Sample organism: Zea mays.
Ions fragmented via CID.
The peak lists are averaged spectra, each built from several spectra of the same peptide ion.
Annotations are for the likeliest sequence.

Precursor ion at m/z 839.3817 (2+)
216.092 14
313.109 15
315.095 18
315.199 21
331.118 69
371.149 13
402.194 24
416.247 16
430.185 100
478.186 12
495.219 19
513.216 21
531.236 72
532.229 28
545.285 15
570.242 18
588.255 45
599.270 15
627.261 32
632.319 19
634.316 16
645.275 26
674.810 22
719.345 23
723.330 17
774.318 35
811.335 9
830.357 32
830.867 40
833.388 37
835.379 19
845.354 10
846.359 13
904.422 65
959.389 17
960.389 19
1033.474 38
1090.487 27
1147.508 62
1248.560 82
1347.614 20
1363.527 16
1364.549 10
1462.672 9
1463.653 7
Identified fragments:
- y(3) +PAK, 315.199
- y(4) +T, 416.247
- y(5) +E, 545.285
- y(6) +S, 632.319
- y(7) +S, 719.345
- y(8) +N, 833.388
- y(9) +A, 904.422
- y(10) +E, 1033.474
- y(11) +G, 1090.487
- y(12) +G, 1147.508
- y(13) +T, 1248.560
- y(14) +V, 1347.614
- y(15) +D, 1462.672
- b(2) +SQ, 216.092
- b(3) +D, 331.118
- b(4) +V, 430.185
- b(5) +T, 531.236
- b(6) +G, 588.255
- b(7) +G, 645.275
- b(8) +E, 774.318
- b(9) +A, 845.354
- b(10) +N, 959.389
- b(14), 1363.527
- y(15)-NH3++, 723.330
- b(3)-H2O, 313.109
- b(5)-H2O, 513.216
- b(6)-H2O, 570.242
- b(7)-H2O, 627.261
- a(4), 402.194
- prec-H2O++, 830.357
- prec-NH3++, 830.867
- b(10) isotope, 960.389
- b(14) isotope, 1364.549
- y(15) isotope, 1463.653
Best match: SQDVTGGEANSSETPAK
How sure: 99%
Explained intensity: 85%; Cleavages seen: 13 of 16